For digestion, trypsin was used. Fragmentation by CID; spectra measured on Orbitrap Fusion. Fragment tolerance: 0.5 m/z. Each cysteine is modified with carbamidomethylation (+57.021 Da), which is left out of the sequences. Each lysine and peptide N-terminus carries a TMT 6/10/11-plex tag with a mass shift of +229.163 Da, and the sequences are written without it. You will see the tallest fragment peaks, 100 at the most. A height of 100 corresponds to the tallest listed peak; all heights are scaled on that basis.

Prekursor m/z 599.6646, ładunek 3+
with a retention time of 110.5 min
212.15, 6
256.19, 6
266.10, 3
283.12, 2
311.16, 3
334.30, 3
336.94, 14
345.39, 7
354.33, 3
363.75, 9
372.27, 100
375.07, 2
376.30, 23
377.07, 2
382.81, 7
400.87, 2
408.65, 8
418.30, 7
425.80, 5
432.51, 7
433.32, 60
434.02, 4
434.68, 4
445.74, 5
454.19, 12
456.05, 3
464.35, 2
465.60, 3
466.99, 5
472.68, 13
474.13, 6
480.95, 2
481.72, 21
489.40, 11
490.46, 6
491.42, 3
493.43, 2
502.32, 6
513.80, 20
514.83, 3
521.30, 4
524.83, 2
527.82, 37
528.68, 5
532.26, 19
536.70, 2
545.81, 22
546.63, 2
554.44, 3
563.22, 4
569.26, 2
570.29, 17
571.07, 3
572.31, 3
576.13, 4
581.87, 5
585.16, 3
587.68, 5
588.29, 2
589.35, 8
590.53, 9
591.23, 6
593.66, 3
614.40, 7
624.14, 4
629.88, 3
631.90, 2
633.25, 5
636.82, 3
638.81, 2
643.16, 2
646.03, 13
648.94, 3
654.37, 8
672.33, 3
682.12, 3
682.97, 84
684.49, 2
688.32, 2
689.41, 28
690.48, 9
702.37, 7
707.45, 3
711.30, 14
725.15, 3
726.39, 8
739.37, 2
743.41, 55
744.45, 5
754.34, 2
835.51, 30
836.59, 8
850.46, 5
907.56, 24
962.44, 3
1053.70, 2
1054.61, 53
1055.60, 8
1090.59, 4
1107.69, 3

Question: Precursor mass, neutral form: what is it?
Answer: With 1.00728 as the proton mass, (m/z − 1.00728) × 3 = 1795.972 Da.

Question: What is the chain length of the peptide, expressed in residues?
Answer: Peptide length = 12 residues.

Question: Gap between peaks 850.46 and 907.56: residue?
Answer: The separation is 57.10, consistent with glycine (G) at residue mass 57.02.

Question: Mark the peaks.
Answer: 376.30 is y1; 433.32 is y2; 532.26 is y3; 743.41 is y5; 372.27 is y5^2; 1107.69 is y8; 850.46 is b5; 907.56 is b6; 454.19 is b6^2; 1054.61 is b7; 527.82 is b7^2; 682.97 is b10^2; 711.30 is b11^2; 744.45 is y5 M+1; 1055.60 is b7 M+1

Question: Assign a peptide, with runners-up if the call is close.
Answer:
1) TLM[+15.9949]VCGFPNVGK - confident

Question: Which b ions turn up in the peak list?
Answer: b5, b6, b7, b10 and b11.

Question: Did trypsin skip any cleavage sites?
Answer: None.

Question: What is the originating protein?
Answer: Nucleolar GTP-binding protein 1 (PAPYR_7675, A0ABQ8UF03), residues 170 to 181.